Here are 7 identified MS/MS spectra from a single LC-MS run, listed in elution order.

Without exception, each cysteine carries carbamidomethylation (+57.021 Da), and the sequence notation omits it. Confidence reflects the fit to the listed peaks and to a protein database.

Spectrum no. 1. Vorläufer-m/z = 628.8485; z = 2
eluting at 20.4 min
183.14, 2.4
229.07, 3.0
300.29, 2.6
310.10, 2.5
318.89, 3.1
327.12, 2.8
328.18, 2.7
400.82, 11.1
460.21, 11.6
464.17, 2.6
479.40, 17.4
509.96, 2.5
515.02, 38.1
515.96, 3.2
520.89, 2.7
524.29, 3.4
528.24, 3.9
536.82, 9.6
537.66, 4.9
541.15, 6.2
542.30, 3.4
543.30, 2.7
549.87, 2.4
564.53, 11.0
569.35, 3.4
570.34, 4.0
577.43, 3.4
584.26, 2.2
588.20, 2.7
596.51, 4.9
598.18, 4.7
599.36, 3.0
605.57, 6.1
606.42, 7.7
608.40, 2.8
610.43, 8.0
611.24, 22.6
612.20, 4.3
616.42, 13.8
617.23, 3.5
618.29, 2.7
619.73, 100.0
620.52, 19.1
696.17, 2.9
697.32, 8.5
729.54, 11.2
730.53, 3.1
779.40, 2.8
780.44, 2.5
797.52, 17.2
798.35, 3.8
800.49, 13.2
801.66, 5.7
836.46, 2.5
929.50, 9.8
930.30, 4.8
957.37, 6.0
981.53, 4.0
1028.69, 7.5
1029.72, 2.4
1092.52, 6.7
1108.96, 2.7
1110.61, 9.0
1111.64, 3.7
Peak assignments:
- 619.73: precursor-H2O 2+
- 515.02: y9 2+
- 797.52: b7
- 616.42: y5
- 800.49: y7
- 460.21: y4
- 729.54: y6
- 400.82: y7 2+
- 564.53: y10 2+
- 929.50: y8
- 1110.61: b10
- 1028.69: y9
- 1092.52: b10-H2O
- 801.66: y7 13C
- 930.30: y8 13C
- 981.53: b9
- 528.24: b5
- 798.35: b7 13C
- 1111.64: b10 13C
- 617.23: y5 13C
- 730.53: y6 13C
- 229.07: b2
- 779.40: b7-H2O
- 300.29: a3
- 1029.72: y9 13C
Match: EVVEAIRPSEK (99%)
Molecular formula: C54H93N15O19
Precursor mass error: +4.2 ppm
Cleavages seen: 9 of 10

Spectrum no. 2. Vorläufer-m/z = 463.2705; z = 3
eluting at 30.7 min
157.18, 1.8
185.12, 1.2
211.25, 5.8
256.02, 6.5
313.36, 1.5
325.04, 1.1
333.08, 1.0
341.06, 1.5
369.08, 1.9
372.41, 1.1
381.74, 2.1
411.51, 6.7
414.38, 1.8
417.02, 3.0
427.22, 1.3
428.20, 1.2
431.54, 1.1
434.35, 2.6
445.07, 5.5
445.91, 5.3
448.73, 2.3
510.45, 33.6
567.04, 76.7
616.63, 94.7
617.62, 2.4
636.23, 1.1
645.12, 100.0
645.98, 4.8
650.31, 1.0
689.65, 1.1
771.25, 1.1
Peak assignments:
- 645.12: y13 2+
- 616.63: y12 2+
- 567.04: y11 2+
- 510.45: y10 2+
- 256.02: b3
- 381.74: y7 2+
Match: VGVISAVVSDASRK (90%)
Molecular formula: C59H106N18O20
Precursor mass error: +4.7 ppm
Cleavages seen: 5 of 13

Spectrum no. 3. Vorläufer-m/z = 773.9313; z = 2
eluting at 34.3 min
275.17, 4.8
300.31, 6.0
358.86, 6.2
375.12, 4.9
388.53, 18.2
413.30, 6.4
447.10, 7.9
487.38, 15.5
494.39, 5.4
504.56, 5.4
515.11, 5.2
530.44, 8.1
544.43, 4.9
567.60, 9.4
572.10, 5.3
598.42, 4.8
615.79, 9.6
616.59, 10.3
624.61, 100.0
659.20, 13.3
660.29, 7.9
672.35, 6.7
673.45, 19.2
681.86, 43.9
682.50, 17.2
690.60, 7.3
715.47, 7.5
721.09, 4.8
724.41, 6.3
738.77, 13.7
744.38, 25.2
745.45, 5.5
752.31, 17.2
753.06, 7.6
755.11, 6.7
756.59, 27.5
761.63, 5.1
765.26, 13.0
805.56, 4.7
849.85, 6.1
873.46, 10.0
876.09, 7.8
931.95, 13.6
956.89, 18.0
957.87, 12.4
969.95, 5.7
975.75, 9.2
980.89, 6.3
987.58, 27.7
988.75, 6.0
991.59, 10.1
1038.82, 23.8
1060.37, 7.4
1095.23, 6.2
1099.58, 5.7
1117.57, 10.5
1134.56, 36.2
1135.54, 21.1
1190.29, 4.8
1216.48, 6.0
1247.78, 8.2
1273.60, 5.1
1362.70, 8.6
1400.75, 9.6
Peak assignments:
- 624.61: y11 2+
- 681.86: y12 2+
- 1134.56: y10
- 987.58: y9
- 744.38: y7
- 1135.54: y10 13C
- 388.53: y4
- 487.38: y5
- 738.77: y13 2+
- 765.26: precursor-H2O 2+
- 1117.57: y10-NH3
- 616.59: y6
- 873.46: y8
- 1400.75: b13
- 1362.70: y12
- 1247.78: y11
- 1060.37: b9
- 413.30: b4
- 300.31: b3
- 988.75: y9 13C
- 745.45: y7 13C
- 494.39: y9 2+
- 598.42: y6-H2O
- 275.17: y3
Match: AIDLFNEKEVLGAK (99%)
Molecular formula: C70H115N17O22
Precursor mass error: +5.0 ppm
Cleavages seen: 12 of 13

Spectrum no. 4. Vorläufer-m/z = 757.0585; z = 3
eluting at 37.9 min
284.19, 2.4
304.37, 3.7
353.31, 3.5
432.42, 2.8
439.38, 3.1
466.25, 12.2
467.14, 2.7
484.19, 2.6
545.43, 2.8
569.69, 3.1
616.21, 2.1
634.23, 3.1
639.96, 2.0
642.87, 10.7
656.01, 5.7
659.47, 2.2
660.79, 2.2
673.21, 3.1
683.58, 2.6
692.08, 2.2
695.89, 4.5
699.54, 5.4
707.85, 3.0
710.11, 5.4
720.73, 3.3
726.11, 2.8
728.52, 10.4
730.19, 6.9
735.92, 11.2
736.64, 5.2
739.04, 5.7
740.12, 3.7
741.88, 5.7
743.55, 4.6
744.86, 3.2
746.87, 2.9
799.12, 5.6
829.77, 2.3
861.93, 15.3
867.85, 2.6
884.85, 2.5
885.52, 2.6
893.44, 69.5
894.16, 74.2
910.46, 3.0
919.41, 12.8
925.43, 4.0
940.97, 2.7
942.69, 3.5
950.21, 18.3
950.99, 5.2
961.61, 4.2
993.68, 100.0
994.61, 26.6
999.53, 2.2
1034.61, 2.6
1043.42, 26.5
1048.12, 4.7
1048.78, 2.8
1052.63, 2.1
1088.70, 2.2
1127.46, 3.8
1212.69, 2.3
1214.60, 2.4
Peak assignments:
- 993.68: y18 2+
- 893.44: y16 2+
- 1043.42: y19 2+
- 950.21: y17 2+
- 919.41: b17 2+
- 466.25: b5-H2O
- 728.52: y20 3+
- 1127.46: y10
- 942.69: b9
- 467.14: b5-H2O 13C
- 484.19: b5
- 1214.60: y11
- 284.19: b3
Match: SPVSIPTFLLSGEPM(+15.99)QHEGVK (98%)
Molecular formula: C101H161N25O32S
Precursor mass error: +3.4 ppm
Cleavages seen: 9 of 20

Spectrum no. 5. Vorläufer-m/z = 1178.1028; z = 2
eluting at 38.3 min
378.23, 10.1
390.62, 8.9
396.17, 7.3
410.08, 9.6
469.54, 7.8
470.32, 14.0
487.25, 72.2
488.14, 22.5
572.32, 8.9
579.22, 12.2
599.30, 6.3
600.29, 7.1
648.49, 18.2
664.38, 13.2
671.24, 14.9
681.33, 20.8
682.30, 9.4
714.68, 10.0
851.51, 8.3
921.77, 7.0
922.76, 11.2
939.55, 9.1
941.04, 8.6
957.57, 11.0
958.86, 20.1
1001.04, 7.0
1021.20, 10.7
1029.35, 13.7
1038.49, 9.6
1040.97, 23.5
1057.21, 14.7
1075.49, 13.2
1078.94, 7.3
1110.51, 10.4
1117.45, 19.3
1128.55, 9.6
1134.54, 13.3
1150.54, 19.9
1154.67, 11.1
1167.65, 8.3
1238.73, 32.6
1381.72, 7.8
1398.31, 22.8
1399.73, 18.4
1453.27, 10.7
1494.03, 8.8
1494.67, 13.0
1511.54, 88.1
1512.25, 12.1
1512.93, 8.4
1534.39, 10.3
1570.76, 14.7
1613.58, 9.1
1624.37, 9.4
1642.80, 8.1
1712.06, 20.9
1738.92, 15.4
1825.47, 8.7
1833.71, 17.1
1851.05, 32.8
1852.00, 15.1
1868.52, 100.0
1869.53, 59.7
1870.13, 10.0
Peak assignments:
- 1868.52: b17
- 1511.54: y13
- 487.25: y4
- 1869.53: b17 13C
- 1238.73: y11
- 488.14: y4 13C
- 1150.54: y10-NH3
- 1117.45: b10
- 1134.54: y20 2+
- 1494.67: y13-NH3
- 957.57: b9
- 939.55: b9-H2O
- 1167.65: y10
- 1381.72: y12-NH3
- 600.29: y5
Match: SSEQVLSIICAPENLNIPNEK (99%)
Molecular formula: C100H167N27O36S
Precursor mass error: +5.2 ppm
Cleavages seen: 7 of 20

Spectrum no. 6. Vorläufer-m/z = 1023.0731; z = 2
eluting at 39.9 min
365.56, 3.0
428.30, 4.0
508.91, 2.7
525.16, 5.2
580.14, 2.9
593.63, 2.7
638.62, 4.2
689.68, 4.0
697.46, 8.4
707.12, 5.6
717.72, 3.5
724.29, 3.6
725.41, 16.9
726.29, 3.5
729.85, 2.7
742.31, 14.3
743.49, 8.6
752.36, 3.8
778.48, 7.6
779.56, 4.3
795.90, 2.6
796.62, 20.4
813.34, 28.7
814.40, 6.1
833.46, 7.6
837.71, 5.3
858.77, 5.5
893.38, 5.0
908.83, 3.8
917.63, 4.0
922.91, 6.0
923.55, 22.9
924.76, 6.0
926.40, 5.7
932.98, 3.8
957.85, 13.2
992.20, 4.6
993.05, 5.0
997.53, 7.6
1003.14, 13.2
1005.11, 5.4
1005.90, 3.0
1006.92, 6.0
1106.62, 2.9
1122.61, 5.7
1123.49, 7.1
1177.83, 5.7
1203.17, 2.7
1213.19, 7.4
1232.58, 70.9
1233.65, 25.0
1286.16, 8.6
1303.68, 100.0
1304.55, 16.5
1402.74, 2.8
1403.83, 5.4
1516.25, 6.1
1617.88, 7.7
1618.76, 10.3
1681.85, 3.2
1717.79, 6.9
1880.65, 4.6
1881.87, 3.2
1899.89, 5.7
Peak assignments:
- 1303.68: y12
- 1232.58: y11
- 813.34: b8
- 1233.65: y11 13C
- 923.55: y8
- 725.41: b7-NH3
- 1304.55: y12 13C
- 742.31: b7
- 743.49: b7 13C
- 1617.88: y15
- 814.40: b8 13C
- 1122.61: b11
- 893.38: b9-NH3
- 428.30: b4
- 724.29: b7-H2O
- 726.29: b7-NH3 13C
- 1681.85: b16-NH3
- 1402.74: y13
Match: SQIVTNVAPLVSFDINTVK (90%)
Molecular formula: C92H153N23O29
Precursor mass error: +5.5 ppm
Cleavages seen: 5 of 18

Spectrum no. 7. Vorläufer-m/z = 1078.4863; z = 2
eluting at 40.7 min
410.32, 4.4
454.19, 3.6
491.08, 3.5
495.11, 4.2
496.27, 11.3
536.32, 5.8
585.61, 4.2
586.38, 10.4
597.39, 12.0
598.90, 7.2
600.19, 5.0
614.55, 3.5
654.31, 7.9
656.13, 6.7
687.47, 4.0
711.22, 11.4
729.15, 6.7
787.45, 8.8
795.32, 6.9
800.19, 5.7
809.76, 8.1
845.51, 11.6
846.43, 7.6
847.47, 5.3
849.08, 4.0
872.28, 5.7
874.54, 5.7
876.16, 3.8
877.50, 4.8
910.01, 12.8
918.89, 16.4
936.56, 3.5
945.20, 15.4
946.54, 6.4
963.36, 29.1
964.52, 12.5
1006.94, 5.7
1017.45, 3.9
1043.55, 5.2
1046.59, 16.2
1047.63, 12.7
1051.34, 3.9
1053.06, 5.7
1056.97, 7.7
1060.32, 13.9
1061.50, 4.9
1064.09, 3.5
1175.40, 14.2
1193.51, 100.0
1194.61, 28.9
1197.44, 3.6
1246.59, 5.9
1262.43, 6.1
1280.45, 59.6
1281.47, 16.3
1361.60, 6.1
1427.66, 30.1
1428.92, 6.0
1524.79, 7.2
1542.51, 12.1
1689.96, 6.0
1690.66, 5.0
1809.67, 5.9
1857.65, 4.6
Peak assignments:
- 1193.51: y11
- 1280.45: y12
- 1427.66: y13
- 963.36: b8
- 1194.61: y11 13C
- 918.89: y16 2+
- 1281.47: y12 13C
- 945.20: b8-H2O
- 1175.40: y11-H2O
- 1060.32: b9
- 910.01: y16-H2O 2+ or y8
- 964.52: b8 13C
- 1542.51: y14
- 597.39: y11 2+
- 845.51: y15 2+
- 711.22: b6-H2O
- 586.38: a5
- 795.32: y7
- 729.15: b6
- 1262.43: y12-H2O
- 1361.60: b12
- 1246.59: b11
- 1809.67: b16
- 1061.50: b9 13C
- 876.16: b7
Match: GYVFFDFSPGEDSVM(+15.99)DSIK (99%)
Molecular formula: C98H138N20O33S
Precursor mass error: +5.8 ppm
Cleavages seen: 10 of 18

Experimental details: Species of origin: Trypanosoma brucei. The study examines whether the Trypanosoma brucei zinc-finger protein UMSBP2 acts as a chromatin remodeler. Proteins binding UMSBP2 were captured from cell lysate on an affinity column carrying UMSBP2, eluted with high salt, separated by SDS-PAGE, and gel bands were identified by LC-MS/MS. The sample was digested using trypsin. Setup: LTQ Orbitrap, CID. The fragment scans are low resolution (about ±0.5 m/z).